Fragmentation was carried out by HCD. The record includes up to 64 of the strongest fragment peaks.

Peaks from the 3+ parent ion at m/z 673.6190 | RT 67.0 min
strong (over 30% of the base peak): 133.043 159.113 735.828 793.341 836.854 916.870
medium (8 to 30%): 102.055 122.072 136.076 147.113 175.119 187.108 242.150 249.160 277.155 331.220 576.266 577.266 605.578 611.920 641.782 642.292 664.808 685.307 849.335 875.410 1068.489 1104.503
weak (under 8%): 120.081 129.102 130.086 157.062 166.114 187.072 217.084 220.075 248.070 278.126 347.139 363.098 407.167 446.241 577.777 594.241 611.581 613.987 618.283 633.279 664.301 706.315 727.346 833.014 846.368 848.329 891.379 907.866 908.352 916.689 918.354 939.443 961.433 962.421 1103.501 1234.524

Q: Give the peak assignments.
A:
* 175.119 = y1 +R
* 331.220 = y2 +R
* 166.114 = y2++
* 577.266 = y10++
* 641.782 = y11++ +E
* 685.307 = y12++ +S
* 735.828 = y13++ +T
* 793.341 = y14++ +D
* 836.854 = y15++ +S
* 916.870 = y16++ +C(+57.02)
* 611.581 = y16+++
* 187.108 = b2 +SV
* 347.139 = b3 +C(+57.02)
* 633.279 = y11-NH3++
* 907.866 = y16-H2O++
* 908.352 = y16-NH3++
* 159.113 = a2
* 217.084 = internal DT
* 220.075 = internal C(+57.02)S-CO
* 248.070 = internal C(+57.02)S
* 363.098 = internal C(+57.02)SD
* 102.055 = E immonium
* 120.081 = F immonium
* 133.043 = C(cam) immonium
* 611.920 = y16+++ isotope

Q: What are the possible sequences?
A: SVC(+57.02)SDTSESSAAEFDDRR
Estimated confidence: 0.99